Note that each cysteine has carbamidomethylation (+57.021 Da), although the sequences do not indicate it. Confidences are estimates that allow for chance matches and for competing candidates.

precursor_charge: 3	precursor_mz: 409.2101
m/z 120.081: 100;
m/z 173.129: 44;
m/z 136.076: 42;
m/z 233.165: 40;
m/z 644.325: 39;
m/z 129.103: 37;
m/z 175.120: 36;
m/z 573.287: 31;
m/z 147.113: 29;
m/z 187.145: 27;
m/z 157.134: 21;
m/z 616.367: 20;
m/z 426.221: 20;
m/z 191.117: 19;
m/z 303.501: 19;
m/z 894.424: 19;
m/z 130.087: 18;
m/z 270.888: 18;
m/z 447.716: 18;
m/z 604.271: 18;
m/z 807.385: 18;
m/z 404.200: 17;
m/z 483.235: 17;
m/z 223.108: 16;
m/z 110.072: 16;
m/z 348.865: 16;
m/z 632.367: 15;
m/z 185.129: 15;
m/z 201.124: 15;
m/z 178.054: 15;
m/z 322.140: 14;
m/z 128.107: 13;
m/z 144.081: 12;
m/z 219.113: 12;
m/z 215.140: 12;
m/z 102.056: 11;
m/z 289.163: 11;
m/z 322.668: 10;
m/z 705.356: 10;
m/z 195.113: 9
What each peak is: imm(H) at 110.072; imm(F) at 120.081; imm(Y) at 136.076; y1 at 175.120; int FA-CO at 191.117; int FA at 219.113; a2 at 233.165; y2 at 289.163; int ASY at 322.140; y5^2+ at 322.668; y6^2+ at 404.200; y3 at 426.221; y7^2+ at 447.716; y8^2+ at 483.235; y4 at 573.287; y5 at 644.325; y6 at 807.385; y7 at 894.424
Hits:
- LFASYAFHNR (99%)
Theoretical neutral mass: 1224.6040 Da
Error: +3.6 ppm
Share of listed intensity explained: 54%
Bonds covered: 8 of 9
From protein: histidine kinase (KB449_13780, A0ABT6TGS6)
Location: 1049-1058
Observed mass: 1224.608 Da
Residues whose order the peaks leave open: L1-F2

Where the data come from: The analysed material came from Cohnella sp. Sample details: strain: 56 VKM B-36720; genome: JAZDQE000000000; material: culture supernatant (secretome); extract: in-gel tryptic digest. Proteins were proteolysed with trypsin. Precursors were fragmented using HCD; instrument: Q Exactive HF.